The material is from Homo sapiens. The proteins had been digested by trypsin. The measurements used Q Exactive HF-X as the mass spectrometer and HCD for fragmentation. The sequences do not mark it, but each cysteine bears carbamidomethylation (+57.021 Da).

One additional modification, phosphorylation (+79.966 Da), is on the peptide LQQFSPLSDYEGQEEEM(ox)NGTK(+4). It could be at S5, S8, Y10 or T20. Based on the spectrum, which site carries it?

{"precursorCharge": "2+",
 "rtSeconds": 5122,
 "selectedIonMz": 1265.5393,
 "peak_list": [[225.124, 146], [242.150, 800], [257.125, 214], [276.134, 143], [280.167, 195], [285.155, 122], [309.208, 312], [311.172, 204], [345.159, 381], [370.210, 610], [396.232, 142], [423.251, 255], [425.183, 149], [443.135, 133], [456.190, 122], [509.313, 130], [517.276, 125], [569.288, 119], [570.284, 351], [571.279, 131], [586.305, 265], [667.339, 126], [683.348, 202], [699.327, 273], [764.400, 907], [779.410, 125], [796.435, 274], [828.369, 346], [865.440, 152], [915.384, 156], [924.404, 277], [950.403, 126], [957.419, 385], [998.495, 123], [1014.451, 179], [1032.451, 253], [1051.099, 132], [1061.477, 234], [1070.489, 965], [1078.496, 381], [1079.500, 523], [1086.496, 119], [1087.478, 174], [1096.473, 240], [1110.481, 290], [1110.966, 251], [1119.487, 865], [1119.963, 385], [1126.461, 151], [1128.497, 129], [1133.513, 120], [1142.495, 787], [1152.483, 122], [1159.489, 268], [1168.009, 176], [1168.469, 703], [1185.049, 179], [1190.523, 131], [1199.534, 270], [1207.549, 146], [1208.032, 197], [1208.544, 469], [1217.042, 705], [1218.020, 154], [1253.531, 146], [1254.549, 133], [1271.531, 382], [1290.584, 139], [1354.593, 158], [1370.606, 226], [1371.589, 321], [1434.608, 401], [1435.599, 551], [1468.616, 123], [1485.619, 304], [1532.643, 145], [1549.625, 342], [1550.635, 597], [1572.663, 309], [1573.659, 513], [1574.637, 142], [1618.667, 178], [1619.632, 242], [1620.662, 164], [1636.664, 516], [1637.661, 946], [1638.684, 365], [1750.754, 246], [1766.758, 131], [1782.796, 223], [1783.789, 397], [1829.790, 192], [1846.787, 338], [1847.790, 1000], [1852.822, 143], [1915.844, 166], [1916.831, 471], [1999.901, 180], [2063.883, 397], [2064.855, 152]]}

Evidence: y14 at 1636.664 and y16 at 1846.787. Fits S5. Does not fit S8. The assignment to S5 agrees with y12 at 1434.608, y13 at 1549.625 and y14 at 1636.664, while the assignment to Y10 does not. There is a fit between y10 at 1142.495, b13 at 1573.659 and y14 at 1636.664 and S5, and none between y10 at 1142.495, b13 at 1573.659 and y14 at 1636.664 and T20. The modification is located at S5, i.e. LQQFS(ph)PLSDYEGQEEEM(ox)NGTK(+4).

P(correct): 99%
What each peak is: b2-NH3 at 225.124, b2 at 242.150, y3 at 309.208, b3 at 370.210, y4 at 423.251, internal-QFS(ph) at 443.135, b4 at 517.276, y5 at 570.284, b5-H3PO4 at 586.305, b6-H3PO4 at 683.348, y6 at 699.327, b7-H3PO4 at 796.435, y7 at 828.369, y16-NH3 2+ at 915.384, y8 at 957.419, b9-H3PO4 at 998.495, y10-CH4SO at 1078.496, b9 at 1096.473, y10 at 1142.495, y11-H2O at 1253.531, y11 at 1271.531, b11-H3PO4 at 1290.584, y12-CH4SO at 1370.606, y12 at 1434.608, y13 at 1549.625, y13 isotope at 1550.635, y14-CH4SO at 1572.663, b13 at 1573.659, y14-H2O at 1618.667, y14-NH3 at 1619.632, y14 at 1636.664, y14 isotope at 1637.661, y16-CH4SO at 1782.796, y16-CH4SO isotope at 1783.789, y16-NH3 at 1829.790, y16 at 1846.787, y17-H3PO4 at 1915.844